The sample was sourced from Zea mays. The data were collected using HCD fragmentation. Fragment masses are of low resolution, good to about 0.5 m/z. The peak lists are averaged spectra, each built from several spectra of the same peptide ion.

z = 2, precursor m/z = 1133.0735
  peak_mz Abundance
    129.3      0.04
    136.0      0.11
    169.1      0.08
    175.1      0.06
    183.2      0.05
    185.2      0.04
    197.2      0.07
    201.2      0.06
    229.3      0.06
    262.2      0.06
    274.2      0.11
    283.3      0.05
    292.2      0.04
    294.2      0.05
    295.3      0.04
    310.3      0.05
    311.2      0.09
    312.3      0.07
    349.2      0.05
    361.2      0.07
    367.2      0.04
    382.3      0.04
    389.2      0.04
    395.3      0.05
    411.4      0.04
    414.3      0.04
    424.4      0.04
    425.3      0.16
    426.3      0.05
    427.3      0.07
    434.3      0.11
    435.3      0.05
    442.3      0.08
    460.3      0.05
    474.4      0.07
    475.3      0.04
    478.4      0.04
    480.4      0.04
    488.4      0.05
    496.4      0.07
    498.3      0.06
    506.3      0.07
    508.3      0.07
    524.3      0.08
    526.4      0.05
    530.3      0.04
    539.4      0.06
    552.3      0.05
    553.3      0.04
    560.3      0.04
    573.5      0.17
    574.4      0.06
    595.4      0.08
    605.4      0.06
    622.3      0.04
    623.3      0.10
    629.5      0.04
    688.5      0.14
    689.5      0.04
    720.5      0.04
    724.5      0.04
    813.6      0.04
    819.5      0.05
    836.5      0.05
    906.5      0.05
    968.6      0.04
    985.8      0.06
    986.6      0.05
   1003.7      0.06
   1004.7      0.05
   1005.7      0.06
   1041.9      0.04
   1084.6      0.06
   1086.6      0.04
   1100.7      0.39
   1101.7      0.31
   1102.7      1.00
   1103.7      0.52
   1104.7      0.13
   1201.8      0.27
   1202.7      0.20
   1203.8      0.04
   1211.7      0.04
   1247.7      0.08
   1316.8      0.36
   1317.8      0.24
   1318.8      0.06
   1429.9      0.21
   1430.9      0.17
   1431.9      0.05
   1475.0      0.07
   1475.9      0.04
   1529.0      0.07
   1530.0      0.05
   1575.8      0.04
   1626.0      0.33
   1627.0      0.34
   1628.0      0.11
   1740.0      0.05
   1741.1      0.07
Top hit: GSFYANPVLDVPTTDDVLVSR
How sure: 99%
PTMs: none
Elemental formula: C101H157N25O34
Monoisotopic mass: 2264.1325 Da
Annotation:
* 1102.7 = y10
* 1103.7 = y10 M+1
* 1316.8 = y12
* 1627.0 = y15 M+1
* 1626.0 = y15
* 1201.8 = y11
* 1317.8 = y12 M+1
* 1429.9 = y13
* 1202.7 = y11 M+1
* 573.5 = y5
* 1430.9 = y13 M+1
* 688.5 = y6
* 136.0 = immonium Y
* 274.2 = b3-H2O
* 623.3 = b6-NH3
* 361.2 = y3
* 508.3 = b5-H2O
* 474.4 = y4
* 1529.0 = y14
* 427.3 = a4
* 1005.7 = y9
* 498.3 = a5
* 1084.6 = y10-H2O
* 262.2 = y2
* 175.1 = y1
* 574.4 = y5 M+1
* 836.5 = b8
* 526.4 = b5
* 819.5 = b8-NH3
* 1530.0 = y14 M+1
* 1740.0 = y16
* 689.5 = y6 M+1
* 720.5 = b7-NH3
* 622.3 = b6-H2O
* 292.2 = b3
* 813.6 = y15++